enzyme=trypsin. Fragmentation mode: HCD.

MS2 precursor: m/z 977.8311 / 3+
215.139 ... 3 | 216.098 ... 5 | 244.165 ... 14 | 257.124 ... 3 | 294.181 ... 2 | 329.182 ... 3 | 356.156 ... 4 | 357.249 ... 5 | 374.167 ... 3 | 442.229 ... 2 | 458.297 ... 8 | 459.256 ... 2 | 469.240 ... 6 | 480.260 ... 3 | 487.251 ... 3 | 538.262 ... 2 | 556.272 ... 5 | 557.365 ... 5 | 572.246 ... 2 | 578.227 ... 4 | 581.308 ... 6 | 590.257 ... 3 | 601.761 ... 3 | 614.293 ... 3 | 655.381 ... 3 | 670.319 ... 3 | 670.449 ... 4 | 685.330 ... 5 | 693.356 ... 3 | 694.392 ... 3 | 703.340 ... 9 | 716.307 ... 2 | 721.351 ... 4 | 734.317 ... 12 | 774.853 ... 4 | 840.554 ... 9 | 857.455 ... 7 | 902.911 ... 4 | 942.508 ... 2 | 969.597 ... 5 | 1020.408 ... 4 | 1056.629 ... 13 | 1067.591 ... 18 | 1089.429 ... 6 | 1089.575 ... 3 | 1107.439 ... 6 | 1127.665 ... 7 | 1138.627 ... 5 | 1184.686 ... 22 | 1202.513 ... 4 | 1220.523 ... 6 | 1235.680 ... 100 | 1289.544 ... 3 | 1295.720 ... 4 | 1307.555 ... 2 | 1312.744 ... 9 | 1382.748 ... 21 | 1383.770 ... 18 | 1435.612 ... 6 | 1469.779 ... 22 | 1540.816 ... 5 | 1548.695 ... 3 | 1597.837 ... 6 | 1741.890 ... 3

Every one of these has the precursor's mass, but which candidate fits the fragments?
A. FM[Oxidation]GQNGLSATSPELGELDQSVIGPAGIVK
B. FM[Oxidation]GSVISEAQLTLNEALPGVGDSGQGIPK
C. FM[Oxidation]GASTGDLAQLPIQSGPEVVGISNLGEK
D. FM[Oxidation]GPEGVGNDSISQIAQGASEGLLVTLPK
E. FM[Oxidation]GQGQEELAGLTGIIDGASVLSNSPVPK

Select D (FM[Oxidation]GPEGVGNDSISQIAQGASEGLLVTLPK).

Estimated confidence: very strong, 99%
Explained peaks: y12 (1184.686), y14 (1383.770), y2 (244.165), y10 (1056.629), b7 (734.317), y8 (840.554), y13 (1312.744), y4 (458.297), y11 (1127.665), b14 (1435.612), b12 (1220.523), b11 (1107.439), b11-H2O (1089.429), internal GAS (216.098), y5 (557.365), y3 (357.249), y9 (969.597), y6 (670.449), y13-NH3 (1295.720), b5 (578.227), b12-H2O (1202.513), b10 (1020.408), b15 (1548.695), b7-CH4SO (670.319), b13-H2O (1289.544), internal ISQ (329.182), internal AQG (257.124), b7-H2O (716.307), b13 (1307.555)
Apparently also in the isolation window: LTGSGASFPAPIYLTWFK, charge 2, m/z 978.52; its peaks: b2 (215.139), y2 (294.181), y3 (480.260), b6 (487.251), y4 (581.308), y5 (694.392), b8 (721.351), y6 (857.455), y8 (1067.591), y9 (1138.627), y10 (1235.680), y11 (1382.748), y12 (1469.779), y13 (1540.816), y14 (1597.837), y16 (1741.890)